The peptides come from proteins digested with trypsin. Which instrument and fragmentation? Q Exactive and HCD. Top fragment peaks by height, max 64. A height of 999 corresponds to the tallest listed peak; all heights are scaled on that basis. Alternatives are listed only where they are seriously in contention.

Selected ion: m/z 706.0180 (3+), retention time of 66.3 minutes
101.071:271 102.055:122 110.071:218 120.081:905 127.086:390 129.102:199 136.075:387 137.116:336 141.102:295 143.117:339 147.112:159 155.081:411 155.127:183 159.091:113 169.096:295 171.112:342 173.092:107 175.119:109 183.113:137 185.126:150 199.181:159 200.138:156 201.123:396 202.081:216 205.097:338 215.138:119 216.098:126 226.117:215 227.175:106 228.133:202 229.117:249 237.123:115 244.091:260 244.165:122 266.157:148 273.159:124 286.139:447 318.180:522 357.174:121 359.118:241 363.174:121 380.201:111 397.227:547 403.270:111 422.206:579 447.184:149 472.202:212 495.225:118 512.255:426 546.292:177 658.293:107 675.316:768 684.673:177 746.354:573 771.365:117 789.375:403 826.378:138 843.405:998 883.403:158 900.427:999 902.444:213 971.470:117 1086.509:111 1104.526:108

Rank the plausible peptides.
FGLLDQDLSNIGPAYDNQK(+8.01)
How sure: confident

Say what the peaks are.
ion	m/z
y8	900.427
y7	843.405
imm(F)	120.081
y5	675.316
y7 2+	422.206
y6	746.354
y3	397.227
b3	318.180
y4	512.255
int(GP)	155.081
b7	789.375
int(LS)	201.123
int(GP-CO)	127.086
imm(Y)	136.075
int(GL)	171.112
int(GL-CO)	143.117
b2	205.097
y1-H2O	137.116
int(PA-CO)	141.102
int(PA)	169.096
imm(Q)	101.071
int(DQ)	244.091
int(LD)	229.117
int(DQD)	359.118
int(SN)	202.081
int(GPA)	226.117
int(LDQD)	472.202
int(NI)	228.133
y1	155.127
b5	546.292
int(LL-CO)	199.181
y8-NH3	883.403
int(NI-CO)	200.138
int(PAYD)	447.184
y2-NH3	266.157
y7-NH3	826.378
int(LS-H2O)	183.113
int(DQ-CO)	216.098
int(LDQ)	357.174
y4-NH3	495.225
b7-H2O	771.365
y3-NH3	380.201
b10-NH3	1086.509
y5-NH3	658.293
int(LL)	227.175

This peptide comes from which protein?
Set1/Ash2 histone methyltransferase complex subunit ASH2 (ASH2L, Q9UBL3), residues 254 to 272.

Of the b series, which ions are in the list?
b2, b3, b5 and b7.

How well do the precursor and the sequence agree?
The error is -2.0 ppm relative to the theoretical m/z of 706.0194.